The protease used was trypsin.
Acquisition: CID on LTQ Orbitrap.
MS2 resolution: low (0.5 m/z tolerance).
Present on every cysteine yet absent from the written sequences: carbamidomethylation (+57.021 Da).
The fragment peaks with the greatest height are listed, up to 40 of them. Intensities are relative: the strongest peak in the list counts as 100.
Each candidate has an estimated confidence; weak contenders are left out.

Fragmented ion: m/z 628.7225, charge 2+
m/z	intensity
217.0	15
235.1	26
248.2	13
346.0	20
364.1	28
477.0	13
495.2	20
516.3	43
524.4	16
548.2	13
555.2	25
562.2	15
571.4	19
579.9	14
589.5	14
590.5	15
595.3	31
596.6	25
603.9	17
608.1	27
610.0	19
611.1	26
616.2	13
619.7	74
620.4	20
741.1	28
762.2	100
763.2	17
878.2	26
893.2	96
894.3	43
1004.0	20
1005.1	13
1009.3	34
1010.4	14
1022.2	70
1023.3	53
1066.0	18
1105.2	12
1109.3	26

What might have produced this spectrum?
* FSEMMDHMGGD [confident, 99%]

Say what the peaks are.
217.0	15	b2-H2O
235.1	26	b2
248.2	13	y3
346.0	20	b3-H2O
364.1	28	b3
477.0	13	b4-H2O
495.2	20	b4
516.3	43	y5
524.4	16	?
548.2	13	?
555.2	25	y10²⁺
562.2	15	b10²⁺
571.4	19	?
579.9	14	?
589.5	14	?
590.5	15	?
595.3	31	?
596.6	25	?
603.9	17	?
608.1	27	b5-H2O
610.0	19	?
611.1	26	?
616.2	13	?
619.7	74	precursor-H2O²⁺
620.4	20	?
741.1	28	b6
762.2	100	y7
763.2	17	y7 13C
878.2	26	b7
893.2	96	y8
894.3	43	y8 13C
1004.0	20	?
1005.1	13	?
1009.3	34	b8
1010.4	14	b8 13C
1022.2	70	y9
1023.3	53	y9 13C
1066.0	18	?
1105.2	12	b10-H2O
1109.3	26	y10

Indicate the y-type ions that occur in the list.
y3, y5, y7, y8, y9 and y10.

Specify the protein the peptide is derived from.
Prostaglandin E synthase 3 (Ptges3, Q9R0Q7), residues 123 to 133.